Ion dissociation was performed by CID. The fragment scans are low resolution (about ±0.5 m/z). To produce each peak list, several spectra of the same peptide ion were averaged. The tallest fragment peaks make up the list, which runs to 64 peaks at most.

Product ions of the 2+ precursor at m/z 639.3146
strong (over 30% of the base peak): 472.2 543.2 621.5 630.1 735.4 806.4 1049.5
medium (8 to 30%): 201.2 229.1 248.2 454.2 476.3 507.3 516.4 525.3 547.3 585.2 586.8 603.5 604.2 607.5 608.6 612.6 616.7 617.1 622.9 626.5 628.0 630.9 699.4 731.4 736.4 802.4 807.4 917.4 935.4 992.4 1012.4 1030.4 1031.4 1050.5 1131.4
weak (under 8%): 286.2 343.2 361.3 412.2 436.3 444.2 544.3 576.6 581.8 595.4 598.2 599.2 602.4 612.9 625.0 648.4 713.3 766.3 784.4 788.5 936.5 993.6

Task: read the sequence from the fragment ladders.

The neutral mass calculated from the precursor m/z 639.3146 and charge 2+ is 1276.615 Da.

The y ions, taken from the C-terminus, build up from water plus a proton (19.018):
y2 248.2: +229.2 = a gap consistent with D + N, or K/Q + T
y3 361.3: +113.1 = L/I
y4 476.3: +115.0 = D
y5 547.3: +71.0 = A
y6 648.4: +101.1 = T
y7 735.4: +87.0 = S
y8 806.4: +71.0 = A
y9 935.4: +129.0 = E
y10 992.4: +57.0 = G
y11 1049.5: +57.1 = G
Delta mass, final y ion to intact peptide (MH+): 228.1 = a gap consistent with D + L/I, or E + V, or M + P, or N + N

Reading the b ions from the N-terminus, with a proton (1.007) as the start:
b2 229.1: +228.1 = a gap consistent with D + L/I, or E + V, or M + P, or N + N
b3 286.2: +57.1 = G
b 472.2: +186.0 = a gap consistent with W, or A + D, or E + G, or S + V
b 543.2: +71.0 = A
b 731.4: +188.2 = a gap consistent with G + M, or S + T
b 802.4: +71.0 = A
b 917.4: +115.0 = D
b 1030.4: +113.0 = L/I
b 1131.4: +101.0 = T
The gap from the last b ion to the whole peptide (MH+, less water) is 128.2, which corresponds to K/Q

The steps fix [228.1 Da]GGEASTADLT(K/Q), where a mass stands for residues that they leave open. Leu and Ile weigh the same, so both are written L.

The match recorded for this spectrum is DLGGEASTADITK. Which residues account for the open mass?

The gap of 228.1 is DL, calculated 228.111.
The whole peptide comes to 1276.615 Da, against 1276.615 measured.

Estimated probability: 99%
Ions assigned:
* 201.2 = a2
* 229.1 = b2
* 248.2 = y2
* 286.2 = b3
* 361.3 = y3
* 444.2 = a5
* 454.2 = b5-H2O
* 472.2 = b5
* 476.3 = y4
* 516.4 = y11-H2O++
* 525.3 = y11++ or b6-H2O
* 543.2 = b6
* 544.3 = b6 iso1
* 547.3 = y5
* 581.8 = y12++
* 630.1 = precursor-H2O++
* 648.4 = y6
* 713.3 = b8-H2O
* 731.4 = b8
* 735.4 = y7
* 736.4 = y7 iso1
* 784.4 = b9-H2O
* 788.5 = y8-H2O
* 802.4 = b9
* 806.4 = y8
* 807.4 = y8 iso1
* 917.4 = b10
* 935.4 = y9
* 936.5 = y9 iso1
* 992.4 = y10
* 993.6 = y10 iso1
* 1012.4 = b11-H2O
* 1030.4 = b11
* 1031.4 = b11 iso1
* 1049.5 = y11
* 1050.5 = y11 iso1
* 1131.4 = b12